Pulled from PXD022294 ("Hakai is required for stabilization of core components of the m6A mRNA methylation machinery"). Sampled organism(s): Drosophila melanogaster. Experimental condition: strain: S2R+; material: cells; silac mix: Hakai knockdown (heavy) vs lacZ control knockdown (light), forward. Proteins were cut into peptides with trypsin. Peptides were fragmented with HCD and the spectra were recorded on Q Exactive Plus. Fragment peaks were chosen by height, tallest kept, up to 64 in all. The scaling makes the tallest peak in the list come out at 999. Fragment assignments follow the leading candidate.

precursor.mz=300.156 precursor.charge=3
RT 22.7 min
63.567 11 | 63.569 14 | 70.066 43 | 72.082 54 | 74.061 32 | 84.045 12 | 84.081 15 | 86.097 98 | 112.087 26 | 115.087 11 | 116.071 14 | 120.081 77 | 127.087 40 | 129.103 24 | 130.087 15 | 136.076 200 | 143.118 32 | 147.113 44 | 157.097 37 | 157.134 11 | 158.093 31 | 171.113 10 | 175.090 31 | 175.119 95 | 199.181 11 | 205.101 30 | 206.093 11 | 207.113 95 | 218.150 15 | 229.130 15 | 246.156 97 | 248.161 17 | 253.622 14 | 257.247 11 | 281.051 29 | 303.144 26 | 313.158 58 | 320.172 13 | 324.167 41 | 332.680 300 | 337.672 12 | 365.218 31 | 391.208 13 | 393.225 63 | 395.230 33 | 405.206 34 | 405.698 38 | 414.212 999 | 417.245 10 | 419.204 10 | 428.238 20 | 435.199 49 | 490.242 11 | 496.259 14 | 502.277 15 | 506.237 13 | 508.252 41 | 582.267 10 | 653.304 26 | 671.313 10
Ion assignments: y1 +R 175.119, y2 +A 246.156, y3 +F 393.225, y4 +D 508.252, y5^2+ +R 332.680, y6^2+ +Y 414.212, b3 +AYR 391.208, b4 +D 506.237, b4^2+ 253.622, b5 +F 653.304, y1-NH3 158.093, y2-NH3 229.130, y4-H2O 490.242, y5-NH3^2+ 324.167, y6-H2O^2+ 405.206, y6-NH3^2+ 405.698, a2 207.113, YR internal 320.172, RDF internal 419.204, YRD internal 435.199, YRDF internal 582.267, immonium R-NH3 112.087, immonium F 120.081, immonium Y 136.076
Proposed peptide: AYRDFAR [99%]
Modified residues: none; Share of listed intensity explained: 72%; Backbone bonds with an ion: 6 of 6; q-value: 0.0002; Taxon: Drosophila melanogaster; Observed mass: 897.446 Da; Residues whose order the peaks leave open: none